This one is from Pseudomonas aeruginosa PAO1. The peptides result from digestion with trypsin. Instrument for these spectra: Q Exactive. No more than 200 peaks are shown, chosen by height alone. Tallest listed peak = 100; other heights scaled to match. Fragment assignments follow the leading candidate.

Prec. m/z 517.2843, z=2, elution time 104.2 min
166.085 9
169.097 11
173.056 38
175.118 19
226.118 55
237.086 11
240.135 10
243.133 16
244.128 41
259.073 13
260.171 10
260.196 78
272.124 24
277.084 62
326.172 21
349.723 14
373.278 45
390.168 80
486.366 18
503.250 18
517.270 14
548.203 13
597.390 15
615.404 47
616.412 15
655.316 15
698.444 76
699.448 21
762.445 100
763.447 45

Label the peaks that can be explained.
260.196 [y2 +IK]; 373.278 [y3 +I]; 486.366 [y4 +L]; 615.404 [y5 +E]; 762.445 [y6 +M(ox)]; 173.056 [b2 +DG]; 272.124 [b3 +V]; 548.203 [b5 +M(ox)E]; 597.390 [y5-H2O]; 698.444 [y6-CH4SO]; 244.128 [a3]; 243.133 [int(EL)]; 259.073 [int(M(ox)E-H2O)]; 277.084 [int(M(ox)E)]; 390.168 [int(M(ox)EL)]; 503.250 [int(M(ox)ELI)]; 616.412 [y5 isotope]; 699.448 [y6-CH4SO isotope]; 763.447 [y6 isotope]

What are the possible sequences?
DGVM(ox)ELIIK
Probability: 0.99
Alternatives: n/a

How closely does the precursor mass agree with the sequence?
The m/z calculates to 517.2835, so the error is +1.5 ppm.

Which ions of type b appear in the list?
b2, b3 and b5.

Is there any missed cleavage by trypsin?
No.